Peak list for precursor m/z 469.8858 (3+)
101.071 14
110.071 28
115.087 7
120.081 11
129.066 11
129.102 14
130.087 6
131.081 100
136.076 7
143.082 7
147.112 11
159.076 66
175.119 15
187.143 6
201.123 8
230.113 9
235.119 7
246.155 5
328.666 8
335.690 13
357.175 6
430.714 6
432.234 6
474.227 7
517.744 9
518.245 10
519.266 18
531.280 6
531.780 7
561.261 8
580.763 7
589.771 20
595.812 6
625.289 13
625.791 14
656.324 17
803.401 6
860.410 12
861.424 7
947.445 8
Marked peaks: y1 at 175.119; y2 at 246.155; y3 at 432.234; y4 at 519.266; y5 at 656.324; y5(2+) at 328.666; y6 at 803.401; y7 at 860.410; y7(2+) at 430.714; y8 at 947.445; y8(2+) at 474.227; y9(2+) at 517.744; y10(2+) at 561.261; y11(2+) at 589.771; y12(2+) at 625.289; b2 at 159.076; b3 at 230.113; y11-H2O(2+) at 580.763; a2 at 131.081; internal AG-CO at 101.071; internal AA-CO at 115.087; internal AG at 129.066; internal AA at 143.082; imm H at 110.071; imm F at 120.081; y9(2+) M+1 at 518.245; y12(2+) M+1 at 625.791
ID: SAAGSSSGFHSWAR, 99%
Error: +2.0 ppm | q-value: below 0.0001 | Order not fixed by the main ion series: S1-A2

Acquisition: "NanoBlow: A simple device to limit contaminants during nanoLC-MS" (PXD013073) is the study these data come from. Derived from Mus musculus. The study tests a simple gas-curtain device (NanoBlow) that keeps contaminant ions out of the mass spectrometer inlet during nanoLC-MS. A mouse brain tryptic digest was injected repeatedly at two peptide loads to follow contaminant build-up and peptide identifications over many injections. Sample conditions: material: brain tryptic digest; dose: 100 ng peptide injected. For digestion, trypsin was used. The mass spectrometer used was Q Exactive, with HCD as the fragmentation method.